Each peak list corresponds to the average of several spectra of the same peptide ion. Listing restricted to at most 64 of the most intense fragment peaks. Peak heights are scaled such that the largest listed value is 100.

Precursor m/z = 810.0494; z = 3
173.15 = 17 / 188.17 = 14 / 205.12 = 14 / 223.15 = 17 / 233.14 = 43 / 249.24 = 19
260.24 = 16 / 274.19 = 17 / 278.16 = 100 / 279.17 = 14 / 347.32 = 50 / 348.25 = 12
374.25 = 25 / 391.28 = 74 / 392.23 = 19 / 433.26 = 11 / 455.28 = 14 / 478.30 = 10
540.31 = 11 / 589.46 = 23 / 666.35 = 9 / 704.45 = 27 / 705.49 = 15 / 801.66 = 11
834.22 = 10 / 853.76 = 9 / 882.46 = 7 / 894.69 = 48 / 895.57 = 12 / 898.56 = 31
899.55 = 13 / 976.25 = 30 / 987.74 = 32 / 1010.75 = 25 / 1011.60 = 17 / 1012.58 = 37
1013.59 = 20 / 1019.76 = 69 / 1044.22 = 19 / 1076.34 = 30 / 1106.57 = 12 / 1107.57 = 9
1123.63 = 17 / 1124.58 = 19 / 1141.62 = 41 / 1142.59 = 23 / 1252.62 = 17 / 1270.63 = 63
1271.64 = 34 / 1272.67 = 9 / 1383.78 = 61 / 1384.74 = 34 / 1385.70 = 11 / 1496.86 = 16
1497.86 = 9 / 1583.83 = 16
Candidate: NYISYGM[+15.9949]SLLEENGHDEISIK, almost certain
Modifications: oxidation on M7
Calculated mass: 2427.1264 Da
Explained intensity: 72%
Bonds covered: 14 of 20
Matched peaks: [(278.16, "b2"), (391.28, "b3"), (1019.76, "y18^2"), (1270.63, "y11"), (1383.78, "y12"), (347.32, "y3"), (894.69, "y16^2"), (1141.62, "y10 or b20^2"), (1012.58, "y9"), (1271.64, "y11 isotope"), (1384.74, "y12 isotope"), (898.56, "y8"), (976.25, "y17^2 or b17-H2O^2"), (1076.34, "y19^2 or b19-H2O^2"), (704.45, "y6"), (374.25, "b3-NH3"), (1010.75, "y18-H2O^2"), (589.46, "y5"), (1013.59, "y9 isotope"), (1124.58, "y10-NH3"), (392.23, "b3 isotope"), (1252.62, "y11-H2O"), (1123.63, "y10-H2O"), (260.24, "y2"), (1583.83, "y14"), (1496.86, "y13"), (705.49, "y6 isotope"), (899.55, "y8 isotope"), (478.30, "b4"), (1497.86, "y13 isotope")]

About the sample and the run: The sample originates from Zea mays. MS2 fragmentation method: HCD. Low-resolution MS/MS; allow 0.5 m/z on fragment masses.